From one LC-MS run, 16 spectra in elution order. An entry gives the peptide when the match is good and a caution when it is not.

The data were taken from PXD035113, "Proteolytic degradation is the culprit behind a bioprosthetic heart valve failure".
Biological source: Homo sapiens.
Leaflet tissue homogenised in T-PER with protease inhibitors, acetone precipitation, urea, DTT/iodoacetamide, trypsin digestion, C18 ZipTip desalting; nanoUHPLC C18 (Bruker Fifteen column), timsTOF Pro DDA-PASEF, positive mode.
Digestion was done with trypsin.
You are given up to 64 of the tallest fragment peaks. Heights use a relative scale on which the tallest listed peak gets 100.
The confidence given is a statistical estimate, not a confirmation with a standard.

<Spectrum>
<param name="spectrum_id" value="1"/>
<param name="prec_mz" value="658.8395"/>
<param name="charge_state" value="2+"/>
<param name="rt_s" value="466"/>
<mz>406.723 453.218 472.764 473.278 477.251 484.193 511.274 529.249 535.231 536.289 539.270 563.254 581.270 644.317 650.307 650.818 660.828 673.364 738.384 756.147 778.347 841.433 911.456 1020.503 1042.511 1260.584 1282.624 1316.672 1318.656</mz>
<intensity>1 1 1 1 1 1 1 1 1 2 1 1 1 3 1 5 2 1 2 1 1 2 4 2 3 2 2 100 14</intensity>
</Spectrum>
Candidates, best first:
* ARGQGSSPVAMQK	highly likely, 90%
Assignments:
* 453.22 = b(5)-NH3
* 477.25 = y(4)
* 539.27 = b(6)-H2O
* 644.32 = b(7)
* 673.36 = y(6)
* 911.46 = b(10)
* 1042.51 = b(11)
* 1316.67 = precursor

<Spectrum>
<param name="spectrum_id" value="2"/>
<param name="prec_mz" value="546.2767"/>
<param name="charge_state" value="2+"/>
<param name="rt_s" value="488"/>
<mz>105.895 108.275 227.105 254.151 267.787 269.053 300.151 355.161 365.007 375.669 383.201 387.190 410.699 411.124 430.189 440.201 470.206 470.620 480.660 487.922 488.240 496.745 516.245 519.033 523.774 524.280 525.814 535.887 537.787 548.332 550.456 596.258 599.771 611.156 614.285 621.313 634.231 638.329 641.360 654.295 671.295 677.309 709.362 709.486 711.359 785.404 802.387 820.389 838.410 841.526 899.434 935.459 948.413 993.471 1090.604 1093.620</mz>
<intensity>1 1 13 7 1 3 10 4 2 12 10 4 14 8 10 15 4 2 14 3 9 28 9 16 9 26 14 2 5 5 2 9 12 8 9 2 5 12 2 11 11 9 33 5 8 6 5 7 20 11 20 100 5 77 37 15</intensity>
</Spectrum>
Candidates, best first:
* RPEYLEER	more likely than not, 80%
Assignments:
* 383.20 = b(3)
* 410.70 = y(6)-H2O 2+
* 709.36 = y(5)
* 820.39 = y(6)-H2O
* 838.41 = y(6)
* 899.43 = b(7)-H2O
* 935.46 = y(7)

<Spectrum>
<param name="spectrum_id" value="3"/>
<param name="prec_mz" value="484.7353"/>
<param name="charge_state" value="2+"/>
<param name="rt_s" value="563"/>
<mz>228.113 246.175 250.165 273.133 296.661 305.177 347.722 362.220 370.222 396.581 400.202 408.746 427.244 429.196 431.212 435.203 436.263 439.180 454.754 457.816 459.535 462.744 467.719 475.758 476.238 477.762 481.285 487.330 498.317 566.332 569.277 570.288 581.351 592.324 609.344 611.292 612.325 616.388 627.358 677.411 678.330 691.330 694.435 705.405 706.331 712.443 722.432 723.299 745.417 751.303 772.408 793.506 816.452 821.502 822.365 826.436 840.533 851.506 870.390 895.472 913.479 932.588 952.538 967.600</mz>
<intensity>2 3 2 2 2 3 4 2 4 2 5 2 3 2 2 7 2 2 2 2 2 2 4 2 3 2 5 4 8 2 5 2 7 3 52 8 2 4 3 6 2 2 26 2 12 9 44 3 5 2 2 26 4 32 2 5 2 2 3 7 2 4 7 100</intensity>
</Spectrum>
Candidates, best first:
* VYHYQMK	highly likely, 90%
Assignments:
* 273.13 = b(4)-H2O 2+
* 400.20 = b(3)
* 435.20 = y(6) 2+
* 569.28 = y(4)
* 691.33 = b(5)
* 706.33 = y(5)
* 822.37 = b(6)

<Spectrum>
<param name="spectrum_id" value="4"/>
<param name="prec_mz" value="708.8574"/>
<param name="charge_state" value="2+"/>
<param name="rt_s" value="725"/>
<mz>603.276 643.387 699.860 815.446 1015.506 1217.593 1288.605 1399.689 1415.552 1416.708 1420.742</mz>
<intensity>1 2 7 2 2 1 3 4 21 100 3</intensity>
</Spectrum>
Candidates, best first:
* KASDAEGDVAALNR	highly likely, 90%
Assignments:
* 643.39 = y(6)
* 699.86 = precursor-H2O 2+
* 815.45 = y(8)
* 1015.51 = y(10)
* 1217.59 = y(12)
* 1288.61 = y(13)
* 1416.71 = precursor

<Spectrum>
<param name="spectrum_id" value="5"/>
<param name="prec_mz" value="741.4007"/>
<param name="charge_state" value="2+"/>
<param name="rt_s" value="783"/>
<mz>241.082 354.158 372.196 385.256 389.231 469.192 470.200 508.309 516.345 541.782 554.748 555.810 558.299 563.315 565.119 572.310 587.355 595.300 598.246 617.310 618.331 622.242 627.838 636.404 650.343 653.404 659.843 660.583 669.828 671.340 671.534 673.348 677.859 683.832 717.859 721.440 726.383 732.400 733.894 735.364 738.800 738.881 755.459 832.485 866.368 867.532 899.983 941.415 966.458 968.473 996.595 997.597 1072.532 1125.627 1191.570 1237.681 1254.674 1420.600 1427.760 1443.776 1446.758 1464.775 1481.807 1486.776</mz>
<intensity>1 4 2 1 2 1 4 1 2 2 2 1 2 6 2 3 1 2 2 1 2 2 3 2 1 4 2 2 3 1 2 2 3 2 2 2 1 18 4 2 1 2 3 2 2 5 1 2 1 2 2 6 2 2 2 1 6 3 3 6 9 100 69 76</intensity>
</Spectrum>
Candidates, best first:
* QVEEELTHLQKK	highly likely, 90%
Assignments:
* 385.26 = y(3)-H2O
* 469.19 = b(4)-NH3
* 516.35 = y(4)
* 563.32 = y(9) 2+
* 595.30 = b(10)-H2O 2+
* 598.25 = b(5)-NH3
* 627.84 = y(10) 2+
* 653.40 = y(5)
* 659.84 = b(11)-NH3 2+
* 732.40 = precursor-H2O 2+
* 867.53 = y(7)
* 966.46 = b(8)
* 996.60 = y(8)
* 1125.63 = y(9)
* 1254.67 = y(10)

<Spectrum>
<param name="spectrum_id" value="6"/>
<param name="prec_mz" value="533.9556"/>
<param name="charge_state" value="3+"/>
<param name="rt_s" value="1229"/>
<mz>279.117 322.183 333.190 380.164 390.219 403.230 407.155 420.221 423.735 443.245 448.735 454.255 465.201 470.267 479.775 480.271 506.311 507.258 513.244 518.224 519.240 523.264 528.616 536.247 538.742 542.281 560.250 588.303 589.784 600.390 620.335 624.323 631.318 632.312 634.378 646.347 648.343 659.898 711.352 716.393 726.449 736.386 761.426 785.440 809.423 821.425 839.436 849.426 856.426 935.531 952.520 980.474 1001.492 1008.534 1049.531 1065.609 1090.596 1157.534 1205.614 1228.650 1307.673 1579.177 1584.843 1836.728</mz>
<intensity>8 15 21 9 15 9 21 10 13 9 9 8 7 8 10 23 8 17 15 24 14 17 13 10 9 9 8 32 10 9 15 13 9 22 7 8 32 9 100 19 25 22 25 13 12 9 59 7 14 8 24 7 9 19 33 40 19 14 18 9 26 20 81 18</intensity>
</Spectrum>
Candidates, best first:
* KYNELLKSYQWK	almost certain, 99%
Assignments:
* 333.19 = y(2)
* 407.16 = YNE internal
* 420.22 = y(6) 2+
* 479.78 = b(8)-H2O 2+
* 480.27 = b(8)-NH3 2+
* 507.26 = KSYQ internal
* 518.22 = b(4)-NH3
* 624.32 = y(4)
* 631.32 = b(5)-NH3
* 646.35 = y(10)-NH3 2+
* 648.34 = b(5)
* 711.35 = y(5)
* 736.39 = y(11) 2+
* 761.43 = b(6)
* 821.43 = y(6)-H2O
* 839.44 = y(6)
* 952.52 = y(7)
* 1065.61 = y(8)

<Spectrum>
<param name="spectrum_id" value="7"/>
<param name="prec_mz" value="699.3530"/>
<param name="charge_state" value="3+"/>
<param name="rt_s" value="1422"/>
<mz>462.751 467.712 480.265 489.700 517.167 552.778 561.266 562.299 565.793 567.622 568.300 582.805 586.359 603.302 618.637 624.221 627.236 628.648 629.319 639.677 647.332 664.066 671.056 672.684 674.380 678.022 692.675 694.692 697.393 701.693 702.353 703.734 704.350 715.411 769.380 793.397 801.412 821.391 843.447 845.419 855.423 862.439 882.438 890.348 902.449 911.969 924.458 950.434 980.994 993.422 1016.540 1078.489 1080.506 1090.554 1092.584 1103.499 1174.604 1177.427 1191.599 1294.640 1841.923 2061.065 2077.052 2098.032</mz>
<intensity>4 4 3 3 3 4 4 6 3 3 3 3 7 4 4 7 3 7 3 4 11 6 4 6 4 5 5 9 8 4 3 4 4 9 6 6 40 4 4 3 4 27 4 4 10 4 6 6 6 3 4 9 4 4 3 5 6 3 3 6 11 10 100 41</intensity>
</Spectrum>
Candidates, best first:
* QQLKPYTM[Oxidation]DLM[Oxidation]EQVALR	highly likely, 90%
Assignments:
* 561.27 = b(9) 2+
* 586.36 = y(5)
* 678.02 = precursor-CH4SO 3+
* 697.39 = y(6)-H2O
* 715.41 = y(6)
* 845.42 = y(7)-NH3
* 855.42 = y(14)-NH3 2+
* 862.44 = y(7)
* 911.97 = y(15)-NH3 2+
* 1090.55 = y(9)
* 1103.50 = b(9)-H2O

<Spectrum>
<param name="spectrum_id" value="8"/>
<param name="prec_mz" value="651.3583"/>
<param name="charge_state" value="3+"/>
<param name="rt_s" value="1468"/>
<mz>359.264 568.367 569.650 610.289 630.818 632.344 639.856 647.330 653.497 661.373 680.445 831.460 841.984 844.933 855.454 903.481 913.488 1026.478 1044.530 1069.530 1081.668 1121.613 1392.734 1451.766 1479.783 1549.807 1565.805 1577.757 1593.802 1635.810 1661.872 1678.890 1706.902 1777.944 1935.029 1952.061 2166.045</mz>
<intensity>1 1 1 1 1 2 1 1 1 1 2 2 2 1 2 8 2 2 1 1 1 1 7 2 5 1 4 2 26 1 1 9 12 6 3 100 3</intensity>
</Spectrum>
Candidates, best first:
* RPLSLLYYDRDSNIVK	highly likely, 90%
Assignments:
* 359.26 = y(3)
* 680.45 = b(6)
* 831.46 = y(7)
* 844.93 = b(14)-H2O 2+
* 903.48 = b(15) 2+
* 1121.61 = b(9)
* 1392.73 = b(11)
* 1451.77 = a(12)
* 1479.78 = b(12)
* 1565.81 = a(13)
* 1593.80 = b(13)
* 1678.89 = a(14)
* 1706.90 = b(14)
* 1777.94 = y(15)-H2O
* 1952.06 = precursor

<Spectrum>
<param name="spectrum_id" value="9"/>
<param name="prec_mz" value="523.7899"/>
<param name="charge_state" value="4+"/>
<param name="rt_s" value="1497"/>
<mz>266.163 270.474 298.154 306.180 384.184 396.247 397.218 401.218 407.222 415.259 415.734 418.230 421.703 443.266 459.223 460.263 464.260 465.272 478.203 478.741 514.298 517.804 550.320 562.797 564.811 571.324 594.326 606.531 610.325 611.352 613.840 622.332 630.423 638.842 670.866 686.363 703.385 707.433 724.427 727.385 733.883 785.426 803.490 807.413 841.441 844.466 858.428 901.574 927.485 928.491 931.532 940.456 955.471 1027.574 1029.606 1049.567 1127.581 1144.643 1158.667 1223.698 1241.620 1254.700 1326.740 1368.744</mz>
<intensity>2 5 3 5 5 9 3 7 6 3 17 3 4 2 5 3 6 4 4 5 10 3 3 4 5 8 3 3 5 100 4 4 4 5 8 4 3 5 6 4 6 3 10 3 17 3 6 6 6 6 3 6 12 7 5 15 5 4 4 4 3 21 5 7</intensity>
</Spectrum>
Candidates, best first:
* KWVPYRVPNNNLPIPER	highly likely, 90%
Assignments:
* 298.15 = b(2)-NH3
* 306.18 = y(5) 2+
* 384.18 = y(3)-NH3
* 396.25 = b(3)-H2O
* 397.22 = b(3)-NH3
* 401.22 = y(3)
* 407.22 = b(6)-NH3 2+
* 415.73 = b(6) 2+
* 465.27 = b(7) 2+
* 514.30 = y(4)
* 594.33 = y(5)-NH3
* 611.35 = y(5)
* 724.43 = y(6)
* 727.39 = PYRVPN internal
* 1368.74 = b(11)

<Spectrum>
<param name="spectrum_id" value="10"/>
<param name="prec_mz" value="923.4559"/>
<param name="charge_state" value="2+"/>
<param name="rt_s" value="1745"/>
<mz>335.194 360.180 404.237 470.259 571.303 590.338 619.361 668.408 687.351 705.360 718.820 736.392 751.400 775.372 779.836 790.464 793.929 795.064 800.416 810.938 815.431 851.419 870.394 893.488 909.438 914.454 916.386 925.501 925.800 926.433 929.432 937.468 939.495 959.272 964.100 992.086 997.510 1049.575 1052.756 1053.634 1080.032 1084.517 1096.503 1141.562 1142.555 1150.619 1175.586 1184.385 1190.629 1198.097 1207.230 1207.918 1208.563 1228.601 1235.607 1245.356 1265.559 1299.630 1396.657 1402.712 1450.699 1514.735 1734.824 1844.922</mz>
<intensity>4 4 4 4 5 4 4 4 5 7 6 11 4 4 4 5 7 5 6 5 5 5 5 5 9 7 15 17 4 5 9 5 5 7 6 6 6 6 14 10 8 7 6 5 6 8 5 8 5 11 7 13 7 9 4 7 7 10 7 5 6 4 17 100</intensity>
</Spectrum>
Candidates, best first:
* IFASQASGFSDALTGM[Oxidation]VK	highly likely, 90%
Assignments:
* 687.35 = b(7)-H2O
* 705.36 = b(7)
* 909.44 = b(9)
* 914.45 = precursor-H2O 2+
* 937.47 = y(9)
* 1084.52 = y(10)
* 1141.56 = y(11)
* 1228.60 = y(12)
* 1299.63 = y(13)
* 1396.66 = b(14)
* 1514.74 = y(15)

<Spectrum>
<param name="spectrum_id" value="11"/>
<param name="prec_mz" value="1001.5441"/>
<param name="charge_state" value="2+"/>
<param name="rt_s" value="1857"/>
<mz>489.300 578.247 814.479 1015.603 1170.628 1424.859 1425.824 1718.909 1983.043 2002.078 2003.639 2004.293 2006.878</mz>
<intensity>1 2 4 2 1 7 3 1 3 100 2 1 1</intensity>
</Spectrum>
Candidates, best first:
* LFDSDPITVTVPVEVSRK	about even, 60%
Assignments:
* 578.25 = b(5)
* 814.48 = y(7)
* 1424.86 = y(13)
* 2002.08 = precursor

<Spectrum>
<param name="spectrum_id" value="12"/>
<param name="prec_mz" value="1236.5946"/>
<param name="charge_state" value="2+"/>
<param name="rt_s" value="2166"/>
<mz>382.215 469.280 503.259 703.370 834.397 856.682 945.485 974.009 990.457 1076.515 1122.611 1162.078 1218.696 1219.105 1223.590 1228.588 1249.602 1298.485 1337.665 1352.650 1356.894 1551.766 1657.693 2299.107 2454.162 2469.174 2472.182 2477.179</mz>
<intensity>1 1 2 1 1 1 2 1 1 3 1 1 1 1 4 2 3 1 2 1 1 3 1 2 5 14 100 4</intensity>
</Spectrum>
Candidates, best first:
* SSQALAFESSAGIFMGNAGATGLER	highly likely, 90%
Assignments:
* 703.37 = y(7)
* 834.40 = b(8)
* 945.49 = y(10)
* 990.46 = b(10)-H2O
* 1076.52 = y(11)
* 1223.59 = y(12)
* 1249.60 = b(13)
* 1551.77 = y(16)
* 2472.18 = precursor

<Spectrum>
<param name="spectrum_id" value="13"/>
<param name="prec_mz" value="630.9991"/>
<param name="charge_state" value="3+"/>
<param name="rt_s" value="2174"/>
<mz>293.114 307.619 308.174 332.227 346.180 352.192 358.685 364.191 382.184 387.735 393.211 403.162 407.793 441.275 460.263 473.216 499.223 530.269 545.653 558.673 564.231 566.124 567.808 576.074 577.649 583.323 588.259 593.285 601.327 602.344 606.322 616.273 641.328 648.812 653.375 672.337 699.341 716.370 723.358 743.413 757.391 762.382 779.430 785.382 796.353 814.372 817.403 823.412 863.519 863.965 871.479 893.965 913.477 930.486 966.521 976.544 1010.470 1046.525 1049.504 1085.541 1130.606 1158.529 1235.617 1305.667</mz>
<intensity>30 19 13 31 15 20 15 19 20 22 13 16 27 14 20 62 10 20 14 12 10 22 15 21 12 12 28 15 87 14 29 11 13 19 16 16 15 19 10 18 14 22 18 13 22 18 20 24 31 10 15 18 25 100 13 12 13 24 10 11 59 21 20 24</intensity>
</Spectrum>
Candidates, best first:
* NIQEYLSILTDPDGKGK	highly likely, 90%
Assignments:
* 332.23 = y(3)
* 358.69 = y(7) 2+
* 583.32 = y(6)-H2O
* 601.33 = y(6)
* 699.34 = y(7)-NH3
* 716.37 = y(7)
* 817.40 = y(8)
* 823.41 = y(15)-H2O 2+
* 913.48 = y(9)-NH3
* 930.49 = y(9)
* 1130.61 = y(11)

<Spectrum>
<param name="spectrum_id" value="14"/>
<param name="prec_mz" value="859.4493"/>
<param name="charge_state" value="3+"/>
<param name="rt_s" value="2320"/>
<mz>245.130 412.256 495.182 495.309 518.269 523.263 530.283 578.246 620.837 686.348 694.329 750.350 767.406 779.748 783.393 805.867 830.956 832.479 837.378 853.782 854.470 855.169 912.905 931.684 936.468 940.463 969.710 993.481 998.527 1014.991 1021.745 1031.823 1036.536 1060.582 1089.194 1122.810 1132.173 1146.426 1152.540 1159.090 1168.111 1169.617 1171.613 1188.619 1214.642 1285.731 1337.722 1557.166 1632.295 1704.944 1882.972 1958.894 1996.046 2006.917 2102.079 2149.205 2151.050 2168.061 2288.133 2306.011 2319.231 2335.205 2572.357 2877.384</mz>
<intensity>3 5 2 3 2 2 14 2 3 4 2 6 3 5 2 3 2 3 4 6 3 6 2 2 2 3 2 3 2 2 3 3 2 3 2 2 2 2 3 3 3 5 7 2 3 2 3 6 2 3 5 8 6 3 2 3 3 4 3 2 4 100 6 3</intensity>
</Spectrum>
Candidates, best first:
* QLPGGQNPVSYVYLEVVSKHFSK	about even, 60%
Assignments:
* 518.27 = y(4)
* 832.48 = y(7)
* 853.78 = precursor-NH3 3+
* 998.53 = y(17) 2+
* 1060.58 = y(9)
* 1159.09 = y(21)-H2O 2+
* 1168.11 = y(21) 2+
* 1996.05 = y(17)
* 2335.21 = y(21)

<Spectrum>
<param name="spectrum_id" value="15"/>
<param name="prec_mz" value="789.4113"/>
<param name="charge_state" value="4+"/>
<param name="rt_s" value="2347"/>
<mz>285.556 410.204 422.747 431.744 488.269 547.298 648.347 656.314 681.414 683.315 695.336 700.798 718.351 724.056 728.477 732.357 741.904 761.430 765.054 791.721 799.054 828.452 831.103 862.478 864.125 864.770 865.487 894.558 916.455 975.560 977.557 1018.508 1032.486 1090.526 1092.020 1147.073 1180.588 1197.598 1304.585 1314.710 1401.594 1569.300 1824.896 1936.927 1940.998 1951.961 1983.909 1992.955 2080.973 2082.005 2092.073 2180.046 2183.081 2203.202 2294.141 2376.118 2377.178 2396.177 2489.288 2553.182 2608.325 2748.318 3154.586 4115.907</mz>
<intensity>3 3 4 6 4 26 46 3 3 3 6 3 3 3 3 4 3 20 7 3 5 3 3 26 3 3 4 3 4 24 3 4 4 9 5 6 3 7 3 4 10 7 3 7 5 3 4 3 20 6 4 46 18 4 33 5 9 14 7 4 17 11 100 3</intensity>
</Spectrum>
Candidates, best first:
* RLSGPLHTLGIPPGPNC[Carbamidomethyl]TPAQGSRWPMEK	about even, 60%
Assignments:
* 422.75 = b(8)-H2O 2+
* 431.74 = b(8) 2+
* 761.43 = b(7)
* 765.05 = y(21) 3+
* 862.48 = b(8)
* 975.56 = b(9)
* 1090.53 = y(20) 2+
* 1147.07 = y(21) 2+
* 1197.60 = y(22) 2+
* 2180.05 = y(20)
* 2376.12 = y(22)-H2O
* 2377.18 = y(22)-NH3

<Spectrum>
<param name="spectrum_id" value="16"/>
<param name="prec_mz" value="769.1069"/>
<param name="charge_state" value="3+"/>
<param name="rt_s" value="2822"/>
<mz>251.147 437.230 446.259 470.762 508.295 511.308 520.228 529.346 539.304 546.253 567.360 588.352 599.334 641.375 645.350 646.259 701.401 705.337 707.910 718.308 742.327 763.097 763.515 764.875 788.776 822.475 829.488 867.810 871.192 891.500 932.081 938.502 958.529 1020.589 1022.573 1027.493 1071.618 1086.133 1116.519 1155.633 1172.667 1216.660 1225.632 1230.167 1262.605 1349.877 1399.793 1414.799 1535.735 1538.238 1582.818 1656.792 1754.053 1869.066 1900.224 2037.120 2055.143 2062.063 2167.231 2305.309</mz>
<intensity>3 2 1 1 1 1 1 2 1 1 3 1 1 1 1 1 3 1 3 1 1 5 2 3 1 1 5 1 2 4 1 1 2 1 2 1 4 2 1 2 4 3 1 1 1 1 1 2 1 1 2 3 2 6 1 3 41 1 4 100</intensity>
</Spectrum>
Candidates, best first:
* HLWDLLLELTLEKGDQLLR	highly likely, 90%
Assignments:
* 251.15 = b(2)
* 437.23 = b(3)
* 446.26 = b(7) 2+
* 470.76 = y(8)-H2O 2+
* 529.35 = y(4)
* 701.40 = y(6)
* 707.91 = y(12) 2+
* 763.10 = precursor-H2O 3+
* 822.48 = b(14)-H2O 2+
* 829.49 = y(7)
* 891.50 = b(7)
* 958.53 = y(8)
* 1071.62 = y(9)
* 1155.63 = y(10)-NH3
* 1172.67 = y(10)
* 1216.66 = b(10)-H2O
* 1414.80 = y(12)
* 1754.05 = y(15)
* 1869.07 = y(16)
* 2037.12 = y(17)-H2O
* 2055.14 = y(17)